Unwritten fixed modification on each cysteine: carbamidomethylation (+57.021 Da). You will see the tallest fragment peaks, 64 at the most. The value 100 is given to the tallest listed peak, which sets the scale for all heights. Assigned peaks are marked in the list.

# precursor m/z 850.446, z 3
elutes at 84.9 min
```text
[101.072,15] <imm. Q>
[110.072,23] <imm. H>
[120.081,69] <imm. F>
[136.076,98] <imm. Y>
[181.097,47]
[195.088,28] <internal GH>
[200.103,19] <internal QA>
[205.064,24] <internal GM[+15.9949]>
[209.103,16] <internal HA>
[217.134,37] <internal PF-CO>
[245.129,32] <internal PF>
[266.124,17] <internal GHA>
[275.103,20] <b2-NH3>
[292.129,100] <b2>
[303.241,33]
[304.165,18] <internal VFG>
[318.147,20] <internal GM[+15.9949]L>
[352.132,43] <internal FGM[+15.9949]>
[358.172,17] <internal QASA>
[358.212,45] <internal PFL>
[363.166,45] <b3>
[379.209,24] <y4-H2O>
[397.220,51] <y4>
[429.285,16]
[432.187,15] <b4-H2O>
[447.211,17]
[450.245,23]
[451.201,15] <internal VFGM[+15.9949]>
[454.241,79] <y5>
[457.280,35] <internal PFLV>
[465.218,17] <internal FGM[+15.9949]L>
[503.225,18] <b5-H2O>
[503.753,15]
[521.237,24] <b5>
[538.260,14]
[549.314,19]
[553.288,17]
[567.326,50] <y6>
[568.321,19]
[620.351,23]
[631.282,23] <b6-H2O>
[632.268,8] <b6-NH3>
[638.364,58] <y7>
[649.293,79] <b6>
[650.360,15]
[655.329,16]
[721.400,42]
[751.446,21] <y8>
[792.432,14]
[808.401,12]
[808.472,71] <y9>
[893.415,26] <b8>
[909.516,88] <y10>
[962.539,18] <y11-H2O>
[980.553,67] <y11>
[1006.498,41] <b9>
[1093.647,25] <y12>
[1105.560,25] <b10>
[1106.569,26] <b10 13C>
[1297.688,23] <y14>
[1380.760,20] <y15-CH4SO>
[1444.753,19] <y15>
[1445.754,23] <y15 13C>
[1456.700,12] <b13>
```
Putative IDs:
1) YQASAQPFLVFGM[+15.9949]LATGLALGHAGI, probability 0.99
Monoisotopic mass: 2548.3148 Da; Intensity explained: 83%; Neutral mass: 2548.316 Da; Residues the ladder does not order: Y1-Q2, S4-A5, P7-F8, G12-M13, H22-I25

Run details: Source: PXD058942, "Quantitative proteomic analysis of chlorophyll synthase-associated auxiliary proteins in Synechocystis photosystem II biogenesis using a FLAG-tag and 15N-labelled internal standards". Origin (species): Synechocystis sp. PCC 6803. Sample details: strain: FLAG-ChlG/ΔchlG/ΔhliC; genotype: FLAG-tagged ChlG, chlG deletion, hliC knockout; material: thylakoid membranes; treatment: high light (300 µmol photons m-2 s-1); time: 2 h high light; medium: BG11; extract: anti-FLAG pulldown of FLAG-ChlG complexes. The digest was prepared with trypsin. Instrument: Q Exactive HF.